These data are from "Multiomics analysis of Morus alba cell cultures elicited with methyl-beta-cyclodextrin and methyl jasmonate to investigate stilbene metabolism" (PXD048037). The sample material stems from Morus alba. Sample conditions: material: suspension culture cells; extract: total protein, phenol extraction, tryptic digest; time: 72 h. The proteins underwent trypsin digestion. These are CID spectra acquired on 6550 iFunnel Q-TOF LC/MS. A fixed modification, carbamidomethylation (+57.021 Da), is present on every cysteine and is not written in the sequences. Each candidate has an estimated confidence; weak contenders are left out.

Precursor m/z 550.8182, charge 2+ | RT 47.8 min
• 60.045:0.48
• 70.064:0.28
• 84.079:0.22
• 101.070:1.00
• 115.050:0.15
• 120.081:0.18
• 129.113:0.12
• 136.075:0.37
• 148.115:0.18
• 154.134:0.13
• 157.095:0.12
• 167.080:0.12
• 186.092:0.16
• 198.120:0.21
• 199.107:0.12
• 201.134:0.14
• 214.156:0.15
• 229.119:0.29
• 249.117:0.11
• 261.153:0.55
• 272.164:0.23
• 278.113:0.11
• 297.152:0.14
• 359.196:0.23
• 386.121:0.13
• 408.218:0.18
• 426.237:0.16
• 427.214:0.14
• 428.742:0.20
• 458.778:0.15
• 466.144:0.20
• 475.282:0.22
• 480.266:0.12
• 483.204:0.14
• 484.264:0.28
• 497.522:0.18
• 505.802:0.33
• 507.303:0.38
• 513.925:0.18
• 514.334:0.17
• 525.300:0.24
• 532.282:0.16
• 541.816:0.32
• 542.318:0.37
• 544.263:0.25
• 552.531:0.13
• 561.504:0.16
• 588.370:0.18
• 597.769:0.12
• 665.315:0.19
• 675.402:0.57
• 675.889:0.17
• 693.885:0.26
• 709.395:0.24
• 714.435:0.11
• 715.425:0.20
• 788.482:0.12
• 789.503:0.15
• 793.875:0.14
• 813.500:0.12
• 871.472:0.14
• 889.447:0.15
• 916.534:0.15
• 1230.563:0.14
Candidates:
#1 SPQLSLTLNK [firm, 99%]
Chemical formula: C48H85N13O16
Calculated monoisotopic mass: 1099.6237 Da
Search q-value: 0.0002
Source protein: Protein EXORDIUM (L484_012731, W9R7W8)
Order not fixed by the main ion series: T7-L8, N9-K10
Identified fragments:
• 60.045:0.48 (a1)
• 70.064:0.28 (immonium P)
• 84.079:0.22 (unassigned)
• 101.070:1.00 (immonium Q)
• 115.050:0.15 (unassigned)
• 120.081:0.18 (unassigned)
• 129.113:0.12 (unassigned)
• 136.075:0.37 (unassigned)
• 148.115:0.18 (unassigned)
• 154.134:0.13 (unassigned)
• 157.095:0.12 (a2)
• 167.080:0.12 (b2-H2O)
• 186.092:0.16 (unassigned)
• 198.120:0.21 (unassigned)
• 199.107:0.12 (unassigned)
• 201.134:0.14 (unassigned)
• 214.156:0.15 (unassigned)
• 229.119:0.29 (unassigned)
• 249.117:0.11 (unassigned)
• 261.153:0.55 (y2)
• 272.164:0.23 (unassigned)
• 278.113:0.11 (unassigned)
• 297.152:0.14 (unassigned)
• 359.196:0.23 (unassigned)
• 386.121:0.13 (unassigned)
• 408.218:0.18 (b4-H2O)
• 426.237:0.16 (b4)
• 427.214:0.14 (unassigned)
• 428.742:0.20 (unassigned)
• 458.778:0.15 (y8++)
• 466.144:0.20 (unassigned)
• 475.282:0.22 (y4)
• 480.266:0.12 (unassigned)
• 483.204:0.14 (unassigned)
• 484.264:0.28 (unassigned)
• 497.522:0.18 (unassigned)
• 505.802:0.33 (unassigned)
• 507.303:0.38 (y9++)
• 513.925:0.18 (unassigned)
• 514.334:0.17 (unassigned)
• 525.300:0.24 (unassigned)
• 532.282:0.16 (unassigned)
• 541.816:0.32 (parent-H2O++)
• 542.318:0.37 (parent-H2O++ M+1)
• 544.263:0.25 (unassigned)
• 552.531:0.13 (unassigned)
• 561.504:0.16 (unassigned)
• 588.370:0.18 (y5)
• 597.769:0.12 (unassigned)
• 665.315:0.19 (unassigned)
• 675.402:0.57 (y6)
• 675.889:0.17 (unassigned)
• 693.885:0.26 (unassigned)
• 709.395:0.24 (b7-H2O)
• 714.435:0.11 (unassigned)
• 715.425:0.20 (unassigned)
• 788.482:0.12 (y7)
• 789.503:0.15 (unassigned)
• 793.875:0.14 (unassigned)
• 813.500:0.12 (unassigned)
• 871.472:0.14 (unassigned)
• 889.447:0.15 (unassigned)
• 916.534:0.15 (y8)
• 1230.563:0.14 (unassigned)